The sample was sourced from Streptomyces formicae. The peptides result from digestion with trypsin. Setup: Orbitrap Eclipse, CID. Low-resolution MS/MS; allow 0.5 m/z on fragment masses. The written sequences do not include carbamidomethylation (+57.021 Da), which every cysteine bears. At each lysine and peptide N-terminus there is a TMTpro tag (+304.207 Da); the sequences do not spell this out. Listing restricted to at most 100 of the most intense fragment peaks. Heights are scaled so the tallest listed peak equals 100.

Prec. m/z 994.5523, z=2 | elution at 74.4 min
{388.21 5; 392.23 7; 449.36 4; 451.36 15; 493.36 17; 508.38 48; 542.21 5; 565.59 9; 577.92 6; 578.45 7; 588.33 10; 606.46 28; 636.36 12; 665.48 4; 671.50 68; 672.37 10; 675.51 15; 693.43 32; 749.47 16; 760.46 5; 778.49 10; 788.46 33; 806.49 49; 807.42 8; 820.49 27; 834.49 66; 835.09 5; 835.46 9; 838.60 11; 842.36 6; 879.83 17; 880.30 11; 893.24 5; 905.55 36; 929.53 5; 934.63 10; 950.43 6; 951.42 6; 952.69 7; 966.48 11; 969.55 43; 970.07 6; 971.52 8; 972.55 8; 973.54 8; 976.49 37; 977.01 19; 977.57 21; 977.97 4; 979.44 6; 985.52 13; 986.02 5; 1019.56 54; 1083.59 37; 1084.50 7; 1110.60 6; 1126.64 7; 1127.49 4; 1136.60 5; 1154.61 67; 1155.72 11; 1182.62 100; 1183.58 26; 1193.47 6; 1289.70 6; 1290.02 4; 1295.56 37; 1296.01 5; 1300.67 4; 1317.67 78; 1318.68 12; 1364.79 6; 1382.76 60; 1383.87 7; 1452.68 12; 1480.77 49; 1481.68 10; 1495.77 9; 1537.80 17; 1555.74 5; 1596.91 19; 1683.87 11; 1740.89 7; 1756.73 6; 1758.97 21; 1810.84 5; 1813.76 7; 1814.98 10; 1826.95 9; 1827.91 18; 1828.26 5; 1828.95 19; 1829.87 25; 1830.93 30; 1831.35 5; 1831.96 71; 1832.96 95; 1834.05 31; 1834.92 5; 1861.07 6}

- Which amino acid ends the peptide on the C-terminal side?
  Lysine, symbol K.

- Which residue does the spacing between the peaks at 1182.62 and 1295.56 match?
  Delta = 112.94; match: leucine or isoleucine (L/I) (residue mass 113.08).

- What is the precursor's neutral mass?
  1987.090 Da; that is (m/z − 1.00728) times 2.

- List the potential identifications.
  STLSIYNAYYGK
ID confidence: very strong, 99%

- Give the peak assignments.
  b1: 392.23
y1: 451.36
b2: 493.36
y2: 508.38
a3: 578.45
b3-18: 588.33
b3: 606.46
a4: 665.48
y3: 671.50
y3 13C: 672.37
b4-18: 675.51
b4: 693.43
a5: 778.49
b5-18: 788.46
b5: 806.49
b5 13C: 807.42
y4: 834.49
y5: 905.55
b6: 969.55
precursor-18^2: 985.52
y6: 1019.56
b7: 1083.59
b7 13C: 1084.50
a8: 1126.64
b8-18: 1136.60
b8: 1154.61
b8 13C: 1155.72
y7: 1182.62
y7 13C: 1183.58
a9: 1289.70
y8: 1295.56
b9-17: 1300.67
b9: 1317.67
b9 13C: 1318.68
y9-18: 1364.79
y9: 1382.76
y9 13C: 1383.87
b10: 1480.77
b10 13C: 1481.68
y10: 1495.77
b11: 1537.80
y11: 1596.91

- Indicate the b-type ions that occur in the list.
  b1, b2, b3, b4, b5, b6, b7, b8, b9, b10 and b11.